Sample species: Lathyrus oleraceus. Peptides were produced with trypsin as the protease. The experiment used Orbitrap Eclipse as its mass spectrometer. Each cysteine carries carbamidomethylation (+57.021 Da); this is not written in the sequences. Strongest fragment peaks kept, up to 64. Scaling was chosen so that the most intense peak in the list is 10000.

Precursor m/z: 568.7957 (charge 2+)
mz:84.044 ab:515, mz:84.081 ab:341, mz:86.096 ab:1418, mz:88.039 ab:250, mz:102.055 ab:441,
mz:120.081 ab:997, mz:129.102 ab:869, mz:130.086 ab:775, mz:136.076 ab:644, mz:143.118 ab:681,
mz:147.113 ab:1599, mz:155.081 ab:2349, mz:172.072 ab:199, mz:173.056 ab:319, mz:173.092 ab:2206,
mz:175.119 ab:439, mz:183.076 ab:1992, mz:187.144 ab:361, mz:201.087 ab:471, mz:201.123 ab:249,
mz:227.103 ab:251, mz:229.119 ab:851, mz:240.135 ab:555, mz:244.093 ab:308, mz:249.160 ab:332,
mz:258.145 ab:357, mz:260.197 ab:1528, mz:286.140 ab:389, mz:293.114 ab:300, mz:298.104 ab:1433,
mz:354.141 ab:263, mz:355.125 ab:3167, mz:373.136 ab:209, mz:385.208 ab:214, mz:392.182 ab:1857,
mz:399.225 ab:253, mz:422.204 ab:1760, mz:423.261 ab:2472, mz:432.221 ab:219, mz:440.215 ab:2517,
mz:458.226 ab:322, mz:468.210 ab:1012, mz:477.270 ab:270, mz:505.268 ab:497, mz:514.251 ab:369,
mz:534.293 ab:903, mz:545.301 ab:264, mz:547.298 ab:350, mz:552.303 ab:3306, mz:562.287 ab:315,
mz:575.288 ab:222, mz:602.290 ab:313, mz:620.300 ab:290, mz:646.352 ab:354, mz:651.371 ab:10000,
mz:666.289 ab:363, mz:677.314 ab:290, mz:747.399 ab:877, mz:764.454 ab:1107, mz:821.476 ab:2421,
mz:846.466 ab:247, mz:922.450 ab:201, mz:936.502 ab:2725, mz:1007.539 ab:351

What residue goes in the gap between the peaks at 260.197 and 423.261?
The match is tyrosine (Y): gap 163.064, residue mass 163.063.

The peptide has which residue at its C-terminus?
K, lysine.

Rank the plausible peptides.
EADGIVEYLK
Conf.: confident, 99%

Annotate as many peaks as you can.
147.11: y1 | 260.20: y2 | 423.26: y3 | 552.30: y4 | 651.37: y5 | 764.45: y6 | 821.48: y7 | 936.50: y8 | 1007.54: y9 | 201.09: b2 | 373.14: b4 | 129.10: y1-H2O | 130.09: y1-NH3 | 534.29: y4-H2O | 183.08: b2-H2O | 298.10: b3-H2O | 355.13: b4-H2O | 468.21: b5-H2O | 102.06: a1 | 173.09: a2 | 173.06: DG internal | 201.12: VE-CO internal | 229.12: VE internal | 244.09: ADG internal | 286.14: DGI internal | 293.11: EY internal | 385.21: DGIV internal | 392.18: VEY internal | 399.23: GIVE internal | 505.27: IVEY internal | 84.04: immonium E-H2O | 84.08: immonium K-NH3 | 86.10: immonium L/I | 88.04: immonium D | 136.08: immonium Y

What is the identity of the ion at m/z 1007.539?
It is y9 at m/z 1007.539: the last 9 residues (ADGIVEYLK), charge 1+.

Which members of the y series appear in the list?
y1, y2, y3, y4, y5, y6, y7, y8 and y9.

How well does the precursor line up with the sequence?
The calculated m/z comes out at 568.7953, for an error of +0.7 ppm.